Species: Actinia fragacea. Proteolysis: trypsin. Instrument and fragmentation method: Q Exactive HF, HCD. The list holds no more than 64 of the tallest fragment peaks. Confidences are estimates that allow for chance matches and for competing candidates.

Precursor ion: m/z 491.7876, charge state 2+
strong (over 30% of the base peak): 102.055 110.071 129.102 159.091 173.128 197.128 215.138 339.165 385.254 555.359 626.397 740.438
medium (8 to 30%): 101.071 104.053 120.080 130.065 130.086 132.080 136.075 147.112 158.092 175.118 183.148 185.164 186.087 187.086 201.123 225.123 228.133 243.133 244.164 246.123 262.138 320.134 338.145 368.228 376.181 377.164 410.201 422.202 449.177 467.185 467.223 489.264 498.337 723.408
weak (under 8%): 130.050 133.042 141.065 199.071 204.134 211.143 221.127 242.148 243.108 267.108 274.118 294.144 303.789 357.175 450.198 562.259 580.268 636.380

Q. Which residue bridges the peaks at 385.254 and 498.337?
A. The spacing comes out at 113.083. That corresponds to leucine or isoleucine (L/I), residue mass 113.084.

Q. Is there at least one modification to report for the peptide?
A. No, there is none to report.

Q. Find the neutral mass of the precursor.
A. Neutral mass = 2 × (m/z − 1.00728) = 981.561 Da.

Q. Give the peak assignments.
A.
y_1 +R 175.118
y_3 +PL 385.254
y_4 +I 498.337
y_5 +G 555.359
y_6 +A 626.397
y_7 +N 740.438
b_2 +EL 243.133
b_3 +N 357.175
y_1-NH3 158.092
y_3-NH3 368.228
y_7-NH3 723.408
b_2-H2O 225.123
b_3-H2O 339.165
b_4-H2O 410.201
b_5-H2O 467.223
a_1 102.055
a_2 215.138
internal IP-CO 183.148
internal NA 186.087
internal IP 211.143
internal LN 228.133
internal AGI 242.148
internal NAG 243.108

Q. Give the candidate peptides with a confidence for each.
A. ELNAGIPLR
Est. probability: 99%

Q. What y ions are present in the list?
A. y1, y3, y4, y5, y6 and y7.